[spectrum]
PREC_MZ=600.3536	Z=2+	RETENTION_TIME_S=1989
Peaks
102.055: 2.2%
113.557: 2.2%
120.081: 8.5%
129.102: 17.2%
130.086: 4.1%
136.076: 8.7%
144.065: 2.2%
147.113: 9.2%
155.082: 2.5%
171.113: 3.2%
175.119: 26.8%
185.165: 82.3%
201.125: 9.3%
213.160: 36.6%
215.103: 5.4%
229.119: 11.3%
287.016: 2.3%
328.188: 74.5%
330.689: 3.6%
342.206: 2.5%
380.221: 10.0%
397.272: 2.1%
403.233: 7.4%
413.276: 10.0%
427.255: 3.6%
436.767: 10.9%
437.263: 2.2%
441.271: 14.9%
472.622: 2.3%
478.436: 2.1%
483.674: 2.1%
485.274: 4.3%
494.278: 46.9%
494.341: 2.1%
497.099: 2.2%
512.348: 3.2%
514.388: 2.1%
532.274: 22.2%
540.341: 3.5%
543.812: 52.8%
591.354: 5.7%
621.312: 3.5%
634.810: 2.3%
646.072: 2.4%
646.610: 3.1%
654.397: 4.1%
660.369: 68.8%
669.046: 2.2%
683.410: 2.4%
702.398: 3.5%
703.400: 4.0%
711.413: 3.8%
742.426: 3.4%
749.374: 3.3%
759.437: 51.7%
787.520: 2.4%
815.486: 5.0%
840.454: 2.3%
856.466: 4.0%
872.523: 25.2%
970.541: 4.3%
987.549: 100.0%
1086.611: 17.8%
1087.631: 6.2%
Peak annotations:
175.12  y1 +R
403.23  y3 +LD
532.27  y4 +E
660.37  y5 +K
330.69  y5²⁺
759.44  y6 +V
380.22  y6²⁺
872.52  y7 +L
436.77  y7²⁺
987.55  y8 +D
494.28  y8²⁺
1086.61  y9 +V
543.81  y9²⁺
213.16  b2 +IV
328.19  b3 +D
441.27  b4 +L
540.34  b5 +V
485.27  y8-H2O²⁺
185.17  a2
413.28  a4
512.35  a5
591.35  prec-H2O²⁺
201.13  int. DL-CO
215.10  int. VD
229.12  int. DL
427.26  int. VDLV
102.06  immonium E
Proposed peptide: IVDLVKELDR 99%
Elemental formula: C53H94N14O17
Calculated mass: 1198.6921 Da
Precursor error: +0.4 ppm
Explained intensity: 83%
Backbone bonds with an ion: 8 of 9
Protein: Alpha-1-antitrypsin (SERPINA1, P01009)
Residues: 193-202
Species: Homo sapiens
Observed mass: 1198.693 Da
Residues whose order the peaks leave open: L8-D9

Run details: Sampled organism(s): Homo sapiens. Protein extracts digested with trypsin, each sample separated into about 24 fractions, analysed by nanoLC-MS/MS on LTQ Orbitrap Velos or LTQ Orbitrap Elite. Enzyme used for proteolysis: trypsin. MS2 fragmentation method: HCD.